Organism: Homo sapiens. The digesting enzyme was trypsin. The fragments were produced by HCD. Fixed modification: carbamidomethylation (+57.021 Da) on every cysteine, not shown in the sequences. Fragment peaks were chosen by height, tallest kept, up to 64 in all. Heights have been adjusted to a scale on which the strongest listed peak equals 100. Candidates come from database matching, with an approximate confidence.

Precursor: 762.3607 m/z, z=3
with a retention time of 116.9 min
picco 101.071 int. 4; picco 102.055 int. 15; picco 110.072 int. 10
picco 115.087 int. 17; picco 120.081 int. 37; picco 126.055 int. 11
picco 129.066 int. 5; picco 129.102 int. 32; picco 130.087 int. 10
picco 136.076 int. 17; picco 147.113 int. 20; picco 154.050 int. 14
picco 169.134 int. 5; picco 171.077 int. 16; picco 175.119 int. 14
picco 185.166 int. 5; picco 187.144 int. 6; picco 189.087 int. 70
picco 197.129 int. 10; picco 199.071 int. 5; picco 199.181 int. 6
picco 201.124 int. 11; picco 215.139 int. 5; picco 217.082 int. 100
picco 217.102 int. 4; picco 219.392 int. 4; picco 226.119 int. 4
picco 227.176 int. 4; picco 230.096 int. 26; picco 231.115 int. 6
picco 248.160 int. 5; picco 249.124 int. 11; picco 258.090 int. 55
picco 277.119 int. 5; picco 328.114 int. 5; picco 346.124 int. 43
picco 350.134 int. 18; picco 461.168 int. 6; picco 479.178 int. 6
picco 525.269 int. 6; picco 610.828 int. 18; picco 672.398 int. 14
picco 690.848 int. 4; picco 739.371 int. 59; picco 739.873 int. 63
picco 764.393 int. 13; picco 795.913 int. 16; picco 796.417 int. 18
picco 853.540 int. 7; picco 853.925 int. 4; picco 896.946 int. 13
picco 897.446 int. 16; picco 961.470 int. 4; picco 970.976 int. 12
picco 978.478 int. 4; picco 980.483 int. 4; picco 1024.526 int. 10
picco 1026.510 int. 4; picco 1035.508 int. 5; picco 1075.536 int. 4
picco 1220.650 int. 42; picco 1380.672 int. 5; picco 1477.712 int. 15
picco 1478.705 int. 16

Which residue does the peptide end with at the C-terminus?
K = lysine.

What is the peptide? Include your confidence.
SEEFSDLPCPVEEIKNYTK - secure, 99%

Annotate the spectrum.
217.082 → b2
189.087 → a2
739.873 → y12^2 isotope
739.371 → y12^2
258.090 → PC internal
346.124 → b3
1220.650 → y10
120.081 → immonium F
129.102 → y1-H2O
230.096 → PC-CO internal
147.113 → y1
796.417 → y13^2 isotope
350.134 → FSD internal
610.828 → y10^2
136.076 → immonium Y
897.446 → y15^2 isotope
795.913 → y13^2
102.055 → immonium E
896.946 → y15^2
249.124 → EF-CO internal
130.087 → y1-NH3
1024.526 → y8
197.129 → PV internal
525.269 → y4
479.178 → EFSD internal
328.114 → b3-H2O
277.119 → EF internal
248.160 → y2
199.071 → b2-H2O
169.134 → PV-CO internal
1380.672 → y11
690.848 → y11^2
961.470 → y16-H2O^2

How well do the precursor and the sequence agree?
theoretical_mz=762.3596; error=+1.5 ppm.

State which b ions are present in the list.
b2 and b3.